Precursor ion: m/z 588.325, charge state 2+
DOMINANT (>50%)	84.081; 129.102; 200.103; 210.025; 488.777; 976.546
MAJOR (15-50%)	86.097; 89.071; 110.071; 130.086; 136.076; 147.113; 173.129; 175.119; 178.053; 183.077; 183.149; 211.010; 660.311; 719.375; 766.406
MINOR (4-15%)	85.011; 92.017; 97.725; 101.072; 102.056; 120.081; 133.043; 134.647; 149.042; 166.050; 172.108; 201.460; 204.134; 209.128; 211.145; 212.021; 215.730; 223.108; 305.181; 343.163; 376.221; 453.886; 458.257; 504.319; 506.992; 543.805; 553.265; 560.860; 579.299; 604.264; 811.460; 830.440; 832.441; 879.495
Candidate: AQPLFDKASAK
Conf.: high
Modifications: none
Monoisotopic mass: 1174.6346 Da
Intensity explained: 51%
Bonds covered: 7 of 10
Measured neutral mass: 1174.635 Da
Peak assignments:
84.08: K-NH3 immonium
86.10: L/I immonium
101.07: Q immonium
120.08: F immonium
129.10: y1-H2O
130.09: y1-NH3
147.11: y1
172.11: a2
183.08: b2-NH3
200.10: b2
305.18: y3
376.22: y4
488.78: y9++
504.32: y5
543.81: y10-H2O++
766.41: y7
879.50: y8
976.55: y9

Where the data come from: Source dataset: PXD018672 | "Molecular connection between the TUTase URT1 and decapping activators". Origin (species): Arabidopsis thaliana. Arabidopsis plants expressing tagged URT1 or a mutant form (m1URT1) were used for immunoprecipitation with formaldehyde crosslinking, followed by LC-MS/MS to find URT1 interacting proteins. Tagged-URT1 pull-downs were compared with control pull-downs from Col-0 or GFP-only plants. Cleaved with trypsin.